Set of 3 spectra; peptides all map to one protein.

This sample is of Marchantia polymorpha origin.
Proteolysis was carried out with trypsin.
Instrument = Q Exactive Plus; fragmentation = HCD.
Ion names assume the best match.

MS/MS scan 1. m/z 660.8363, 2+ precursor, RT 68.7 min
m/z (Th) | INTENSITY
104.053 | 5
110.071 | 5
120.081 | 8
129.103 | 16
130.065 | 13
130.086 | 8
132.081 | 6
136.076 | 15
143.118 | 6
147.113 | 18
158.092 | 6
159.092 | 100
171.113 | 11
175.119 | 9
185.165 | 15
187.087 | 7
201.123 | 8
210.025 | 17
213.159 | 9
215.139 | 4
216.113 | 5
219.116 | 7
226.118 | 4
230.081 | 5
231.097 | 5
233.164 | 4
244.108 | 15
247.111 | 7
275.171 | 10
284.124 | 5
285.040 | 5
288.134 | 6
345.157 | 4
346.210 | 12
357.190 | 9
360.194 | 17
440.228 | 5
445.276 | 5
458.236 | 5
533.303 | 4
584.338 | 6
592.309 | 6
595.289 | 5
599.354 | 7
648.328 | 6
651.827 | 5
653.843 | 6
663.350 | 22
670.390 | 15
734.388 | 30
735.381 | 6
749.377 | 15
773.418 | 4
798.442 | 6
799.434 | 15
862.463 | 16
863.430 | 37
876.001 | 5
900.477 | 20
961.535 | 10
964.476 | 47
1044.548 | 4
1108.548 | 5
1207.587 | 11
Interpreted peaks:
  104.053 imm M
  129.103 y1-H2O
  130.086 y1-NH3
  143.118 a2
  147.113 y1
  159.092 imm W
  171.113 b2
  201.123 y2-NH3
  216.113 GW-CO internal
  219.116 M(ox)V-CO internal
  231.097 TE internal
  244.108 GW internal
  247.111 M(ox)V internal
  275.171 y3
  288.134 WT internal
  345.157 GWT internal
  346.210 y4
  357.190 b3
  440.228 b4-H2O
  445.276 y5
  458.236 b4
  592.309 y6
  595.289 y12-H2O^2
  599.354 y7-CH4SO
  651.827 precursor-H2O^2
  663.350 y7
  670.390 y8-CH4SO
  734.388 y8
  799.434 y9-CH4SO
  863.430 y9
  900.477 y10-CH4SO
  964.476 y10
  1207.587 y12
First choice: LGWTEAAM(ox)VAGAK [0.99]

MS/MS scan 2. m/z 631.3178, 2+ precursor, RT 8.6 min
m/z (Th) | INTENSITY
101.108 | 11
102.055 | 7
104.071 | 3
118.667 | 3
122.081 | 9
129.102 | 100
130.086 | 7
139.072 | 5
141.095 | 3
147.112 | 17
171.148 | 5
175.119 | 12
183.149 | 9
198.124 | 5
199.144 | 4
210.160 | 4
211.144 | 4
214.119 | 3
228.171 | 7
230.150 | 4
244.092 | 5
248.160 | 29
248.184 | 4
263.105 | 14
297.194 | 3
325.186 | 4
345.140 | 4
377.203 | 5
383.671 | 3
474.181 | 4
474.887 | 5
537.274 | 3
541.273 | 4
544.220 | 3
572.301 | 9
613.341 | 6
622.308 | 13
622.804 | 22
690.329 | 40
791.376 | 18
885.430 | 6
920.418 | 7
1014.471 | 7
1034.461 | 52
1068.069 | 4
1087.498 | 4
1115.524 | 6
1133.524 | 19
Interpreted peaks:
  101.108 a1
  102.055 imm E
  129.102 y1-H2O
  130.086 y1-NH3
  147.112 y1
  210.160 b2-H2O
  211.144 b2-NH3
  214.119 VN internal
  228.171 b2
  230.150 y2-H2O
  244.092 NE internal
  248.160 y2
  325.186 b3-NH3
  345.140 NET internal
  377.203 y3
  544.220 PSEET internal
  572.301 b5
  622.308 precursor-H2O^2
  622.804 precursor-NH3^2
  690.329 y6
  791.376 y7
  885.430 b8
  920.418 y8
  1014.471 b9
  1034.461 y9
  1115.524 b10
  1133.524 y10
First choice: KVNETPSEETK [0.99]

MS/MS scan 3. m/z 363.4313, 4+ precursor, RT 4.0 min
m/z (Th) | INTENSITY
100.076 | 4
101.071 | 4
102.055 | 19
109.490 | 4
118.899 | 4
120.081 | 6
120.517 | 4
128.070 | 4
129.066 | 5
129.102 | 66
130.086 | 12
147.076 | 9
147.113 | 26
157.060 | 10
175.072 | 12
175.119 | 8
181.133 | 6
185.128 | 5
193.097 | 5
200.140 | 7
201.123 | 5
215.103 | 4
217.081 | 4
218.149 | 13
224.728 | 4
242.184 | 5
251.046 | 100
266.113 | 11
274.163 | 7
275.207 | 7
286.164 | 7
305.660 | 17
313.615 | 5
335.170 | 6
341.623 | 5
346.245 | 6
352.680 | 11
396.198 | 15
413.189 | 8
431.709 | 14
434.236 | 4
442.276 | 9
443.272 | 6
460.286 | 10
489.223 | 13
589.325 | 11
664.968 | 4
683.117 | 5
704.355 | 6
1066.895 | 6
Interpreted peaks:
  102.055 imm E
  129.102 y1-H2O
  130.086 y1-NH3
  147.113 y1
  242.184 b2
  275.207 y2
  286.164 y5-H2O^2
  346.245 y3
  352.680 y6^2
  396.198 y7^2
  442.276 y4-H2O
  460.286 y4
  589.325 y5
  704.355 y6
First choice: LKEDSSSDENAKK [0.99]

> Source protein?
Ubiquinone biosynthesis protein (AXG93_4003s1160, A0A176WBJ1).

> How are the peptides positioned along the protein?
KVNETPSEETK (120-130), LKEDSSSDENAKK (138-150), LGWTEAAMVAGAK (185-197).

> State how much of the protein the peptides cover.
Coverage: 37 of 386 residues, 10%.